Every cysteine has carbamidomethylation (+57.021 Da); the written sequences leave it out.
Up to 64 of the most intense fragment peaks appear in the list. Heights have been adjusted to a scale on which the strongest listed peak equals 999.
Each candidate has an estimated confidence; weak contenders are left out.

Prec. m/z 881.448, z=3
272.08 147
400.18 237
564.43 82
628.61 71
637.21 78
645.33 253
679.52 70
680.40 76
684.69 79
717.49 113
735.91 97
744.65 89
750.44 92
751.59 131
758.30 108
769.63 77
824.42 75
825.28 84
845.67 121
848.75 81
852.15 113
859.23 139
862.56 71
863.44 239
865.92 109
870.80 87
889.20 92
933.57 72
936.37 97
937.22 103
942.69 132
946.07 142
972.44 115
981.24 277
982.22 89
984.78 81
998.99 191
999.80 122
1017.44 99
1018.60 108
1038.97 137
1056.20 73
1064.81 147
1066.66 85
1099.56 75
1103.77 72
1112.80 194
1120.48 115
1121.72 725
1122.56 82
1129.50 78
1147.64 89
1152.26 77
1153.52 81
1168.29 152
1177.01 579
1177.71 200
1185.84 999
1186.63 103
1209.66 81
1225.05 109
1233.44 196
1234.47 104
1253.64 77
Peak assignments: y2 (272.08), y3 (400.18), y5 (645.33), b7-NH3 (680.40), y6 (758.30), y14²⁺ (859.23), y7 (889.20), b17-H2O²⁺ (933.57), b17²⁺ (942.69), b18²⁺ (998.99), y8 (1018.60), b19²⁺ (1056.20), b20²⁺ (1121.72), y9-H2O (1129.50), y9 (1147.64), b21-H2O²⁺ or b21-NH3²⁺ (1177.01), b21²⁺ (1185.84), b22-H2O²⁺ (1225.05)
Possible sequences:
- SRTPGPTVEEITLLEEMINMQPR with an M+1 precursor (confidence 90%)
PTMs: none | Chemical formula: C112H189N31O38S2 | Intensity explained: 45% | Protein: Uncharacterized protein (Tb10.70.5900, Q38C50) | Neutral mass: 2641.322 Da (M+1 peak)

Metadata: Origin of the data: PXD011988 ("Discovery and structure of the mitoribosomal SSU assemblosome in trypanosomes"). Source organism: Trypanosoma brucei brucei TREU927. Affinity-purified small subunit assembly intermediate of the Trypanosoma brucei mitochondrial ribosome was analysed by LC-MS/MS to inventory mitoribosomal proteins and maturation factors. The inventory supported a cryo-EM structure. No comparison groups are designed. The sample: strain: TREU927; material: affinity-purified mitoribosomal small subunit assembly intermediate. The proteins had been digested by trypsin. Mass spectrometer used: LTQ Orbitrap Elite. MS2 resolution: low (0.5 m/z tolerance).